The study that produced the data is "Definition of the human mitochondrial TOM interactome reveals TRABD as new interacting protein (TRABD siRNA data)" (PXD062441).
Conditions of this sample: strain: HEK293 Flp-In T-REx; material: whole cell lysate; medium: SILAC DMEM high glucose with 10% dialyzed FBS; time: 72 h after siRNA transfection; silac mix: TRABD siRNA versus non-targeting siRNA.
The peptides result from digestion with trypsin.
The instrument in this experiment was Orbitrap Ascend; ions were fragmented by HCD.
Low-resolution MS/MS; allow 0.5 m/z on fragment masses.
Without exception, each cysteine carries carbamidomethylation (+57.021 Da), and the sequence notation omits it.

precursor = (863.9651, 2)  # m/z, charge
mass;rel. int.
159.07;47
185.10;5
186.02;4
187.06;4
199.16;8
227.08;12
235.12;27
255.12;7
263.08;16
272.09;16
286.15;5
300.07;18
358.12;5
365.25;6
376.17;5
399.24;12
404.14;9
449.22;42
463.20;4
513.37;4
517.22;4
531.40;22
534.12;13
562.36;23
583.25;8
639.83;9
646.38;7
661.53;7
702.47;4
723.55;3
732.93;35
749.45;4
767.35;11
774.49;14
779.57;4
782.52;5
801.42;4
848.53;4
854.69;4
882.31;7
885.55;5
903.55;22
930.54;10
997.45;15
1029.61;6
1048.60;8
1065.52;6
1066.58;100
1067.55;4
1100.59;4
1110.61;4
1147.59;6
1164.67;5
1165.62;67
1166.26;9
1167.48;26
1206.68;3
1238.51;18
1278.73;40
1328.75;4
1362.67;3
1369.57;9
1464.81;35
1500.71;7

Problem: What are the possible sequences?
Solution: YVWLVYEQDR[+10.0083]PLK[+8.0142] [secure]

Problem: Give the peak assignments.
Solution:
159.07	W immonium
235.12	a2
263.08	b2
365.25	y3
449.22	b3
513.37	y4-H2O
531.40	y4
562.36	b4
583.25	y9 2+
639.83	y10 2+
646.38	y5
661.53	b5
732.93	y11 2+
774.49	y6
782.52	y12 2+
885.55	y7-H2O
903.55	y7
1048.60	y8-H2O
1066.58	y8
1067.55	y8 M+1
1147.59	y9-H2O
1165.62	y9
1278.73	y10
1362.67	b10
1464.81	y11

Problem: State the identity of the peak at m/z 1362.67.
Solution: That peak, m/z 1362.67, is b10: the first 10 residues (YVWLVYEQDR), charge 1+.

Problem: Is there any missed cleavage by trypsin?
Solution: There are none.

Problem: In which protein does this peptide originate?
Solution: Phosphatidylethanolamine-binding protein 1 (PEBP1, P30086), residues 120 to 132.

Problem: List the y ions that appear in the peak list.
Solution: y3, y4, y5, y6, y7, y8, y9, y10, y11 and y12.